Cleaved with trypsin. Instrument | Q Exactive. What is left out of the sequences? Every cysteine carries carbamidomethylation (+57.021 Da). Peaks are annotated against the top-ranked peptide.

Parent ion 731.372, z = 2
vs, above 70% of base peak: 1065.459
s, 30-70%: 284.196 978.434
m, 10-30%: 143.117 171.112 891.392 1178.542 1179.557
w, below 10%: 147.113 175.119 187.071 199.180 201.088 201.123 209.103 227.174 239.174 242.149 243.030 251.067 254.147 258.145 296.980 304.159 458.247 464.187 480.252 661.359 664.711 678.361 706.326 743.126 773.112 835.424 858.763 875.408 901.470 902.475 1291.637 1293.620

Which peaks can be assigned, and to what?
175.119 -> y1+; 304.159 -> y2+; 464.187 -> y3+; 706.326 -> y5+; 891.392 -> y7+; 978.434 -> y8+; 1065.459 -> y9+; 1178.542 -> y10+; 1291.637 -> y11+; 171.112 -> b2+; 284.196 -> b3+; 143.117 -> a2+; 199.180 -> int(LL-CO); 201.123 -> int(LS); 227.174 -> int(LL)

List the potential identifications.
- AVLLSSGQELCER (0.99)

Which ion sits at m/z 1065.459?
The peak at m/z 1065.459 belongs to y9+, i.e. the last 9 residues (SSGQELCER), charge 1+.